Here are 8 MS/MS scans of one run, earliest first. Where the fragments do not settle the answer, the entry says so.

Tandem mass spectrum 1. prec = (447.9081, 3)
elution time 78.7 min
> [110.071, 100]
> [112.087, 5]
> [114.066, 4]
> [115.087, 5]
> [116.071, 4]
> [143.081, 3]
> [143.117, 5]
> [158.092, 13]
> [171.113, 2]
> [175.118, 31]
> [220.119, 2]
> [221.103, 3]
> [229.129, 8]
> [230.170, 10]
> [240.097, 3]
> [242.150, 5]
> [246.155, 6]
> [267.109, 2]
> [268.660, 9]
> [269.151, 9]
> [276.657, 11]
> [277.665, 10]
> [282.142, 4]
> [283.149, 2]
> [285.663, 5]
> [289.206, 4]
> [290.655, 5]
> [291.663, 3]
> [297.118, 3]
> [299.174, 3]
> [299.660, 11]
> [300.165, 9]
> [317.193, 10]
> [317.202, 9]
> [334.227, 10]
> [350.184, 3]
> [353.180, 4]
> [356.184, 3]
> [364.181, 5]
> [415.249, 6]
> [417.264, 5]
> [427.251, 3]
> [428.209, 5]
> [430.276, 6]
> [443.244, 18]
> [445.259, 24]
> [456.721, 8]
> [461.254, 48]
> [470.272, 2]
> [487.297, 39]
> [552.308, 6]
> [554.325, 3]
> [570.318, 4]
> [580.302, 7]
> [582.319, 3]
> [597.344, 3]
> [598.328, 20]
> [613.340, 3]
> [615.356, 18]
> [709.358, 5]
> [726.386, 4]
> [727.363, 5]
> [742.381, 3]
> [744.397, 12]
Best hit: [TMT6plex]-SQH[Oxidation]EQGIAAR, moderate
Fragment matches: 110.071 (H immonium), 112.087 (R-NH3 immonium), 115.087 (int(AA-CO)), 143.081 (int(AA)), 143.117 (int(GI-CO)), 158.092 (y(1)-NH3), 171.113 (int(GI)), 175.118 (y(1)), 229.129 (y(2)-NH3), 230.170 (whole tag), 242.150 (int(GIA)), 246.155 (y(2)), 289.206 (a(1)), 290.655 (b(3)-H2O++), 299.660 (b(3)++), 300.165 (y(3)-NH3), 317.193 (y(3)), 317.202 (b(1)), 364.181 (b(4)++), 417.264 (a(2)), 427.251 (b(2)-H2O), 428.209 (b(5)++), 430.276 (y(4)), 445.259 (b(2)), 456.721 (b(6)++), 470.272 (y(5)-NH3), 487.297 (y(5)), 570.318 (a(3)), 580.302 (b(3)-H2O), 598.328 (y(6)-NH3), 615.356 (y(6)), 726.386 (y(7)-H2O), 744.397 (y(7))

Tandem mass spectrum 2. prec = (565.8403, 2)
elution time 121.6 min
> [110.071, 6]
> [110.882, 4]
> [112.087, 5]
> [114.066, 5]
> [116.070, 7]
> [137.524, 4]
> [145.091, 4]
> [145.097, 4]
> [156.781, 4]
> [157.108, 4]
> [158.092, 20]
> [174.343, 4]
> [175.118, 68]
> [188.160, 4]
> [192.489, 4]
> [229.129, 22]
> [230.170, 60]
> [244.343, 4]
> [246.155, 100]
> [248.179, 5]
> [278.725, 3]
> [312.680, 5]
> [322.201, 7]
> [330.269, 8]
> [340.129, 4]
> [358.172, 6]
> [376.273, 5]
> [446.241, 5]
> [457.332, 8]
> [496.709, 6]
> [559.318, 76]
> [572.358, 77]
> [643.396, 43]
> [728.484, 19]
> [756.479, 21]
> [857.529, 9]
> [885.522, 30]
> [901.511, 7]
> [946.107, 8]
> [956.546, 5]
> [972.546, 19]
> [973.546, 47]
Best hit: [TMT6plex]-KVDALEAR, low or K[TMT6plex]VDALEAR, very low
Fragment matches under the best match: 112.087 (R-NH3 immonium), 157.108 (y(1)-H2O), 158.092 (y(1)-NH3), 175.118 (y(1)), 229.129 (y(2)-NH3), 230.170 (whole tag), 246.155 (y(2)), 322.201 (b(4)++), 330.269 (a(1)), 358.172 (y(3)-NH3), 457.332 (b(2)), 559.318 (y(5)), 572.358 (b(3)), 643.396 (b(4)), 728.484 (a(5)), 756.479 (b(5)), 857.529 (a(6)), 885.522 (b(6))

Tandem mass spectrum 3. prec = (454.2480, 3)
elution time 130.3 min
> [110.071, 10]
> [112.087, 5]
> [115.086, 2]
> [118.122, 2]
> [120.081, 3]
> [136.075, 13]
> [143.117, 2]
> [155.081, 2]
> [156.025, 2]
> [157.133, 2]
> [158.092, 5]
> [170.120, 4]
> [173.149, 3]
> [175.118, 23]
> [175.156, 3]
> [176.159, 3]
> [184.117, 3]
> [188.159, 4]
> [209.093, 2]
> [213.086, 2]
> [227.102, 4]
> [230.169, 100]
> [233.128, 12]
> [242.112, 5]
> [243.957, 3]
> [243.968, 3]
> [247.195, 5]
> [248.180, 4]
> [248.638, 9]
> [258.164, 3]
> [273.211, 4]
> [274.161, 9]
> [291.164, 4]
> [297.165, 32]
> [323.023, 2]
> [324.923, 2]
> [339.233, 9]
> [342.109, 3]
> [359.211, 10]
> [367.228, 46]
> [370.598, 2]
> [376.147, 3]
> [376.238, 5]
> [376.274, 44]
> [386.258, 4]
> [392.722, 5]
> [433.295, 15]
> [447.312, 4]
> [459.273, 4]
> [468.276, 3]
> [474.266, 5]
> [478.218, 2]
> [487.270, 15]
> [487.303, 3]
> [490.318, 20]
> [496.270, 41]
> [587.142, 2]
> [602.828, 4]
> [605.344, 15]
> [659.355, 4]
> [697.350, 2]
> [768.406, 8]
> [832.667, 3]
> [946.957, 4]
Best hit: [TMT6plex]-HEPYN[Deamidated]NK[TMT6plex], moderate
Fragment matches: 110.071 (H immonium), 136.075 (Y immonium), 184.117 (b(1)++), 209.093 (int(EP-H2O)), 227.102 (int(EP)), 230.169 (whole tag), 248.638 (b(2)++), 297.165 (b(3)++), 339.233 (a(1)), 367.228 (b(1)), 376.147 (int(PYN[Deamidated])), 376.274 (y(1)), 468.276 (a(2)), 490.318 (y(2)), 496.270 (b(2)), 605.344 (y(3)), 768.406 (y(4))

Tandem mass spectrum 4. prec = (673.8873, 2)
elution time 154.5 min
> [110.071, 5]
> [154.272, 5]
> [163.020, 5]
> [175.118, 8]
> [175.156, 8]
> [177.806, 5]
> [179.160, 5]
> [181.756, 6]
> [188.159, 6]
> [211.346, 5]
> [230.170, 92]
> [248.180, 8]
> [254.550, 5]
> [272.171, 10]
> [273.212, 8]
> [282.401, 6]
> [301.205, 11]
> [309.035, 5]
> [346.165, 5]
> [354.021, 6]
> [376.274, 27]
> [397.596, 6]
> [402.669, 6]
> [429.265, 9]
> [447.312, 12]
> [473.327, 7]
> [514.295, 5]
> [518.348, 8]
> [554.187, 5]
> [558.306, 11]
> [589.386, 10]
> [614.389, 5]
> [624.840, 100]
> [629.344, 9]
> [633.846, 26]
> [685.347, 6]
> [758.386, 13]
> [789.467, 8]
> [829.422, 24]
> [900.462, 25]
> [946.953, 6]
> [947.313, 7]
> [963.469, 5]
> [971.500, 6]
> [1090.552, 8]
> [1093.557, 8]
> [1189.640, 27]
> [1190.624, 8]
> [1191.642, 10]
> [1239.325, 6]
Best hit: [TMT6plex]-AQQ[Deamidated]AEAAAK[TMT6plex], high
Precursor error: -0.5 ppm
Source protein: Cytoplasmic dynein 2 light intermediate chain 1 (D1BLIC, Q7XA07)
Fragment matches: 230.170 (whole tag), 273.212 (a(1)), 301.205 (b(1)), 376.274 (y(1)), 429.265 (b(2)), 447.312 (y(2)), 518.348 (y(3)), 558.306 (b(3)), 589.386 (y(4)), 629.344 (b(4)), 758.386 (b(5)), 789.467 (y(6)), 829.422 (b(6)), 900.462 (b(7)), 971.500 (b(8))

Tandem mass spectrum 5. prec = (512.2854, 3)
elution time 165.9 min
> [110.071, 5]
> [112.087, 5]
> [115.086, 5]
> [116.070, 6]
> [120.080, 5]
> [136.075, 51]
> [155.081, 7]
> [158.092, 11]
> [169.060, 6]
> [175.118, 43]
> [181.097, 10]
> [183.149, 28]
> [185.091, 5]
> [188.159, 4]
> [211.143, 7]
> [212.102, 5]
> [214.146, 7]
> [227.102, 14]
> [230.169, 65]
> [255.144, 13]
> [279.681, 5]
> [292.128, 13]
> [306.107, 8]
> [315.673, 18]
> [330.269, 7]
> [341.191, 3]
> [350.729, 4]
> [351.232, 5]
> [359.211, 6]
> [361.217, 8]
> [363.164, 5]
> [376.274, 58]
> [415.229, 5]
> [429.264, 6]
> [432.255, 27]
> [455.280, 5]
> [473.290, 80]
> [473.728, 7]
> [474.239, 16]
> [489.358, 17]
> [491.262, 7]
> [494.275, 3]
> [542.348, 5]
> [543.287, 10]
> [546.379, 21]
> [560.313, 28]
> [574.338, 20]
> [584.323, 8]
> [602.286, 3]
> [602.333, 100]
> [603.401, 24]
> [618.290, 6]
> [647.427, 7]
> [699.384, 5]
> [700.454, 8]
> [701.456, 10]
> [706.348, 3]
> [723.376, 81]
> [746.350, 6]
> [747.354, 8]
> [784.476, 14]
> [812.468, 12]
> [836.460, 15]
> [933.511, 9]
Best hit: K[TMT6plex]DEPIYQASVR, high
Precursor error: -0.7 ppm
Fragment matches: 112.087 (R-NH3 immonium), 136.075 (Y immonium), 158.092 (y(1)-NH3), 175.118 (y(1)), 183.149 (int(PI-CO)), 211.143 (int(PI)), 227.102 (int(EP)), 230.169 (whole tag), 292.128 (int(YQ)), 330.269 (a(1)), 341.191 (b(4)-H2O++), 361.217 (y(3)), 363.164 (int(YQA)), 415.229 (y(4)-NH3), 432.255 (y(4)), 455.280 (b(2)-H2O), 473.290 (b(2)), 543.287 (y(5)-NH3), 560.313 (y(5)), 574.338 (a(3)), 584.323 (b(3)-H2O), 602.333 (b(3)), 699.384 (b(4)), 706.348 (y(6)-NH3), 723.376 (y(6)), 784.476 (a(5)), 812.468 (b(5)), 836.460 (y(7)), 933.511 (y(8))

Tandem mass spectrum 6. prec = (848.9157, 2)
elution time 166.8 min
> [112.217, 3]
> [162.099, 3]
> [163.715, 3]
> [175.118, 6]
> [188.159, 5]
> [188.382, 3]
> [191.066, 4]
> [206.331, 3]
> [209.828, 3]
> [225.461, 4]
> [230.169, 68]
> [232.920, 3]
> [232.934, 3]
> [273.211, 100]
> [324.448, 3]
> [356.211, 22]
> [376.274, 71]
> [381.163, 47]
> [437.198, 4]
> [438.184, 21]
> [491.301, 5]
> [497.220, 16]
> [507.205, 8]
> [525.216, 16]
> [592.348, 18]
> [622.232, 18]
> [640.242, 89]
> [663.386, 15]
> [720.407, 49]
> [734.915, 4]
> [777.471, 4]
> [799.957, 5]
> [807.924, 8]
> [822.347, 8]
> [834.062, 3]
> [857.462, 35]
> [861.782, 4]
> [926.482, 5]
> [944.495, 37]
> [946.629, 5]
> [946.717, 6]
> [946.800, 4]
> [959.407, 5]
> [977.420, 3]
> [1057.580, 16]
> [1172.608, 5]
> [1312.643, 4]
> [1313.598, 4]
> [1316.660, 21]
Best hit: [TMT6plex]-C[Trioxidation]GSDLSHGATDK[TMT6plex], high
Precursor error: +1.7 ppm
Source protein: Flagellar associated protein (CHLRE_14g614850v5, A0A2K3CXH6)
Fragment matches: 230.169 (whole tag), 376.274 (y(1)), 381.163 (b(1)), 438.184 (b(2)), 491.301 (y(2)), 497.220 (a(3)), 507.205 (b(3)-H2O), 525.216 (b(3)), 592.348 (y(3)), 622.232 (b(4)-H2O), 640.242 (b(4)), 663.386 (y(4)), 720.407 (y(5)), 822.347 (b(6)-H2O), 857.462 (y(6)), 926.482 (y(7)-H2O), 944.495 (y(7)), 959.407 (b(7)-H2O), 977.420 (b(7)), 1057.580 (y(8)), 1172.608 (y(9)), 1316.660 (y(11))

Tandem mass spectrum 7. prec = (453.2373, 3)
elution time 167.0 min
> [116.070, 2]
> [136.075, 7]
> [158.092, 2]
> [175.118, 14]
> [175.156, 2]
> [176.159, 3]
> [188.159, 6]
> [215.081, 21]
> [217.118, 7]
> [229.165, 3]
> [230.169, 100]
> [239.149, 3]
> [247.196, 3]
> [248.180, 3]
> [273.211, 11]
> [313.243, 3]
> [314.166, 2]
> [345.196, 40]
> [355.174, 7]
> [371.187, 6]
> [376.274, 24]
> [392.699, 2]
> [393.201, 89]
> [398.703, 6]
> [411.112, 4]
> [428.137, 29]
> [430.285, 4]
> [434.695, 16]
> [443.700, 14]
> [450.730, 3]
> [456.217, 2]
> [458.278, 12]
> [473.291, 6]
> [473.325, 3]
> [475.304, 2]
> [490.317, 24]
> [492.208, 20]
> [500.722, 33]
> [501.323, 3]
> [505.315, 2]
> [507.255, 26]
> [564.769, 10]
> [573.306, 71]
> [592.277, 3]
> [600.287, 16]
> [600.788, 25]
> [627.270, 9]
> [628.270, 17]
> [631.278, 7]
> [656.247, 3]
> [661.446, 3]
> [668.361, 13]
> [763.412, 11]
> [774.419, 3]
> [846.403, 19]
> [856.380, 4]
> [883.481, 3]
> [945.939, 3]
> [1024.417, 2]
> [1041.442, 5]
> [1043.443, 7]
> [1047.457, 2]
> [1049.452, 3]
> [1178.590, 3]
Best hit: [TMT6plex]-DLDGTDNK[TMT6plex] with a sodium ion in place of a proton (+21.982 Da) (unlocalised), high
Fragment matches: 230.169 (whole tag), 314.166 (y(3)++), 345.196 (b(1)), 376.274 (y(1)), 393.201 (y(5)++), 411.112 (int(DGTD[Cation:Na])), 430.285 (a(2)), 458.278 (b(2)), 473.291 (y(2)-NH3), 490.317 (y(2)), 507.255 (y(7)++), 573.306 (b(3))

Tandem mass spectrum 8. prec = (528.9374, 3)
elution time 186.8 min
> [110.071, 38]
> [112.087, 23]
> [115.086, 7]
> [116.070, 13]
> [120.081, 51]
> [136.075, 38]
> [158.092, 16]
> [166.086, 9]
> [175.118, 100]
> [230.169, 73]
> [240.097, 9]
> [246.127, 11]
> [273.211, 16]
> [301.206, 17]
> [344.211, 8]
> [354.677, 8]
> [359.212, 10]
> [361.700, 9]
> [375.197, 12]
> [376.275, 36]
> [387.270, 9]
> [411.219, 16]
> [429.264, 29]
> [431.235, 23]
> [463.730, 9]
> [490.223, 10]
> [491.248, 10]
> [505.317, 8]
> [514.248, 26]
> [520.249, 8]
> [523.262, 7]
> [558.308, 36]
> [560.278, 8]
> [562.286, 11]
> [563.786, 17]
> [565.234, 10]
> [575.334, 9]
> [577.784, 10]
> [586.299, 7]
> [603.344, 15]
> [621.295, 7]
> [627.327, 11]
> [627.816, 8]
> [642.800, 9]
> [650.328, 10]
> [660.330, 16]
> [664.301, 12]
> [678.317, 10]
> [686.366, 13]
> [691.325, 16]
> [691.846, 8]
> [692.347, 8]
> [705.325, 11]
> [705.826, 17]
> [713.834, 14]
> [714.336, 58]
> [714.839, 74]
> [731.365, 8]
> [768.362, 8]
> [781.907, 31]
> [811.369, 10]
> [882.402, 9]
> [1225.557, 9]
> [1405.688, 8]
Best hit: [TMT6plex]-AQEQAFVEQQR, carrying a sodium ion in place of a proton (+21.982 Da) at an undetermined site, high
Source protein: Trichohyalin-plectin-homology domain-containing protein (CHLRE_02g078550v5, A0A2K3E0E3)
Fragment matches: 112.087 (R-NH3 immonium), 120.081 (F immonium), 158.092 (y(1)-NH3), 175.118 (y(1)), 230.169 (whole tag), 273.211 (a(1)), 301.206 (b(1)), 429.264 (b(2)), 431.235 (y(3)), 514.248 (y(8)++), 523.262 (p-NH3+++), 558.308 (b(3)), 565.234 (y(4)-NH3), 642.800 (y(10)++), 664.301 (y(5)-NH3), 686.366 (b(4)), 811.369 (y(6)-NH3), 882.402 (y(7)-NH3)

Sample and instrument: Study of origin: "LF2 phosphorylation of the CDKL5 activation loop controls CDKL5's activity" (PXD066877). In terms of species, the sample is from Chlamydomonas reinhardtii. The study asks how the kinase CDKL5 (LF5) is activated by LF2 and how its loss changes cilia in Chlamydomonas. Purified flagella from wild type and lf5 mutant cells, along with CDKL5 mutant and rescued strains, were compared by TMT-labelled proteomics and phosphoproteomics. Each run holds a TMT mix of several strains. Recorded for this sample: method: TMT 6-plex, Q Exactive Plus. The peptides come from proteins digested with trypsin. The fragmentation method was HCD.